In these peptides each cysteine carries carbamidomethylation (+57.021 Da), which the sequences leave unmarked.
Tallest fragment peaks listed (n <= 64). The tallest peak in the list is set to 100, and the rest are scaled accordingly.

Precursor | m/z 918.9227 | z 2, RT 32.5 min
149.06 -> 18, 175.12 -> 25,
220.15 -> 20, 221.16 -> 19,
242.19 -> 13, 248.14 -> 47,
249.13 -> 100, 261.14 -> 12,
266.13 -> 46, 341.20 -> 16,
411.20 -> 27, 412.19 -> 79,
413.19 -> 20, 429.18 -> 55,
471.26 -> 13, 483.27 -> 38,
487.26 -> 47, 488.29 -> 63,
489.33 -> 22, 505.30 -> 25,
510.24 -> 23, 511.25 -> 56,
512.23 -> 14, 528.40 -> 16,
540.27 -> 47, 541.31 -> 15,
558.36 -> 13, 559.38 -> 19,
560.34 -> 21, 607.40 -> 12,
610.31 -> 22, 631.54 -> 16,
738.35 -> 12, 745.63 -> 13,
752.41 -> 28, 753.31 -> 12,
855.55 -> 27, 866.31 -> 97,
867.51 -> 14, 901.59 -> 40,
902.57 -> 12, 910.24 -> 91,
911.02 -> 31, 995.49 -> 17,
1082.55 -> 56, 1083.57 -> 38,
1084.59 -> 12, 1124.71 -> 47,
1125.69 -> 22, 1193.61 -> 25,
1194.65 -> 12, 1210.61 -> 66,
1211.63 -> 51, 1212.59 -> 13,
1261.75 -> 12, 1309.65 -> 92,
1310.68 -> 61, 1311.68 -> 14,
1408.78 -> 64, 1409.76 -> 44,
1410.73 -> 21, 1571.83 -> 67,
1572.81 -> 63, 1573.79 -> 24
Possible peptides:
1) QHYVVQSENPDMAYR, 99%
Mods: none
Chemical formula: C79H117N23O26S
Mass error: +2.6 ppm
Intensity explained: 68%
Bonds covered: 10 of 14
Source protein: ATP-dependent RNA helicase (Tb04.1H19.1490, D6XFK8)
Residues: 639-653
Organism: Trypanosoma brucei
Order taken from the database: Q1-H2, P10-D11, M12-Y14
Fragment assignments: 175.12 [y1 +R] | 540.27 [y4 +MAY] | 752.41 [y6 +PD] | 866.31 [y7 +N] | 995.49 [y8 +E] | 1082.55 [y9 +S] | 1210.61 [y10 +Q] | 1309.65 [y11 +V] | 1408.78 [y12 +V] | 1571.83 [y13 +Y] | 266.13 [b2 +QH] | 429.18 [b3 +Y] | 528.40 [b4 +V] | 1193.61 [y10-NH3] | 248.14 [b2-H2O] | 249.13 [b2-NH3] | 411.20 [b3-H2O] | 412.19 [b3-NH3] | 510.24 [b4-H2O] | 511.25 [b4-NH3] | 610.31 [b5-NH3] | 738.35 [b6-NH3] | 910.24 [prec-H2O(2+)] | 413.19 [b3-NH3+i] | 512.23 [b4-NH3+i] | 541.31 [y4+i] | 753.31 [y6+i] | 1083.57 [y9+i] | 1194.65 [y10-NH3+i] | 1211.63 [y10+i] | 1310.68 [y11+i] | 1409.76 [y12+i] | 1572.81 [y13+i]

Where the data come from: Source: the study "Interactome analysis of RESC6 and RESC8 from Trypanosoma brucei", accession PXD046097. Sample from Trypanosoma brucei. Biotin labelling (100 µM, 20 min), mitochondrial isolation, streptavidin bead pulldown, SDS-aided on-bead precipitation and trypsin digestion; nano-LC on a 65 cm CSH C18 column, Orbitrap Fusion Lumos, DDA with HCD and ion trap MS2. Recorded for this sample: strain: procyclic form 29-13; material: mitochondrial extract; extract: streptavidin pulldown of biotinylated proteins; genotype: RESC6-TurboID, RESC14 RNAi. Cleaved with trypsin. The instrument was Orbitrap Fusion Lumos, and the fragmentation method was HCD. Fragments were measured at unit resolution, so match them within 0.5 m/z.